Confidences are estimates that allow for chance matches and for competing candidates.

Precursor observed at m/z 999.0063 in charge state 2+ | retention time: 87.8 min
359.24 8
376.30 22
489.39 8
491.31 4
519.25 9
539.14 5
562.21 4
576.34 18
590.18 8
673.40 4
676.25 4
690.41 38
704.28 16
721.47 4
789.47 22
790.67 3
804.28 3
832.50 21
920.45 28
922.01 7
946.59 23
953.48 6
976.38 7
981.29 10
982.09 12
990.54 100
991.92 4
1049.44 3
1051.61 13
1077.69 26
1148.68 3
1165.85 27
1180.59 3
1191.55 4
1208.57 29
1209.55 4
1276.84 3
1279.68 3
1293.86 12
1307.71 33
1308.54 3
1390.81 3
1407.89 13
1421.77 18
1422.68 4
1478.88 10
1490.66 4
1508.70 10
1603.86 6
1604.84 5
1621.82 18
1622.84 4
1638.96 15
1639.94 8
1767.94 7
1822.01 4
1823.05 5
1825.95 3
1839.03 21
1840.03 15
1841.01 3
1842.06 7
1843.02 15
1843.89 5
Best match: (+229.16)-EC(+57.02)ANQNMMVNSLK(+229.16) (confident)
Modifications: a TMT 6/10/11-plex tag on the N-terminus, carbamidomethylation on C2 and a TMT 6/10/11-plex tag on K13; Chemical formula: C76[13C]8H143N21[15N]2O26S3; Calculated monoisotopic mass: 1995.9946 Da; Share of listed intensity explained: 67%; Backbone bonds with an ion: 12 of 12; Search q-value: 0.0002; Source protein: V-type proton ATPase subunit a (PAPYR_10425, A0ABQ8U8U1); Species: Paratrimastix pyriformis
Fragment matches: b1 359.24 | y1 376.30 | y2 489.39 | a2 491.31 | b2 519.25 | a3 562.21 | y3 576.34 | b3 590.18 | y4-NH3 673.40 | y4 690.41 | b4 704.28 | y5 789.47 | y5 isotope 790.67 | b5 832.50 | y6 920.45 | b6 946.59 | y7 1051.61 | b7 1077.69 | y8-NH3 1148.68 | y8 1165.85 | a8 1180.59 | b8-NH3 1191.55 | b8 1208.57 | b8 isotope 1209.55 | y9-NH3 1276.84 | a9 1279.68 | y9 1293.86 | b9 1307.71 | b9 isotope 1308.54 | y10-NH3 1390.81 | y10 1407.89 | b10 1421.77 | b10 isotope 1422.68 | y11 1478.88 | b11-H2O 1490.66 | b11 1508.70 | b12-H2O 1603.86 | b12 1621.82 | b12 isotope 1622.84 | y12 1638.96 | y12 isotope 1639.94

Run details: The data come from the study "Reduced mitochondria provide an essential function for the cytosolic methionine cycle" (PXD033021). Sample organism: Paratrimastix pyriformis. Recorded for this sample: material: cells; tmt channels: differential centrifugation subcellular fractions (LOPIT). Proteins were proteolysed with trypsin. Run on Orbitrap Fusion, fragmented with CID. The fragment scans are low resolution (about ±0.5 m/z).